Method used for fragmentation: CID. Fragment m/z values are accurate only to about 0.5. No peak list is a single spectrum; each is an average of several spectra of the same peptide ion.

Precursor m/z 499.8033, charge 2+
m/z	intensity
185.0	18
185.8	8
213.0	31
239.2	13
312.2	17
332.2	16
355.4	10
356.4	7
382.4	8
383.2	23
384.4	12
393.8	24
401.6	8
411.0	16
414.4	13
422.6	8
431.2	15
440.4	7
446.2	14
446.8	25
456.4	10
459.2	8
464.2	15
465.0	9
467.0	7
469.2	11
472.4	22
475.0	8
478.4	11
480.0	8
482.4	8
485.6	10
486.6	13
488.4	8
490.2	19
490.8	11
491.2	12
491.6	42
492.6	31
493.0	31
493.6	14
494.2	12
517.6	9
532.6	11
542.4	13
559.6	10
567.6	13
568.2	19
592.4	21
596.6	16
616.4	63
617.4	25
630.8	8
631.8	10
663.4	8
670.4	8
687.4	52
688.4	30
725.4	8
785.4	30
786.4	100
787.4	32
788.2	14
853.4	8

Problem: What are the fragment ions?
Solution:
m/z 332.2: y4
m/z 431.2: y5
m/z 616.4: y7
m/z 687.4: y8
m/z 786.4: y9
m/z 393.8: y9++
m/z 213.0: b2
m/z 312.2: b3
m/z 383.2: b4
m/z 440.4: b5
m/z 670.4: y8-NH3
m/z 490.8: precursor-H2O++
m/z 491.6: precursor-NH3++
m/z 617.4: y7 13C
m/z 688.4: y8 13C
m/z 787.4: y9 13C

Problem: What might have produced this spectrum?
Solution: VLVAGQVGAGK, confident